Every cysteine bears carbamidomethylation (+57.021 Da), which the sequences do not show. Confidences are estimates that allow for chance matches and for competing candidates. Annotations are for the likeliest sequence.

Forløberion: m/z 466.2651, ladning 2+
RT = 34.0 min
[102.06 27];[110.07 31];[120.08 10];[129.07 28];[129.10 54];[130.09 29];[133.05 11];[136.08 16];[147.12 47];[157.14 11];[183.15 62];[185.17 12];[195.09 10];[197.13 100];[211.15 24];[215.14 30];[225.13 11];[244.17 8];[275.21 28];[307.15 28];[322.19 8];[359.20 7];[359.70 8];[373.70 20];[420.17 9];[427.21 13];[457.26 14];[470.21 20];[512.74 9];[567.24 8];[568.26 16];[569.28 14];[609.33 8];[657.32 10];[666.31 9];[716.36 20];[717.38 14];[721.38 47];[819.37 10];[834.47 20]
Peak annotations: 147.12 y1+ +K; 275.21 y2+ +K; 721.38 y6+; 834.47 y7+ +L; 211.15 b2+ +PL; 657.32 b6+; 129.10 y1-H2O+; 130.09 y1-NH3+; 183.15 a2+; 457.26 prec-H2O++; 102.06 imm. E
Proposed sequence: PLTETDKK (probable, 95%)
Formula: C40H70N10O15
Explained intensity: 42%
Bonds covered: 4 of 7
Protein's organism: Brochothrix thermosphacta
Precursor neutral mass: 930.516 Da

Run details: The sample: material: bacterial cells; medium: meat simulation medium; time: exponential growth phase. The digestion used trypsin. Data were collected with HCD fragmentation on Q Exactive HF-X.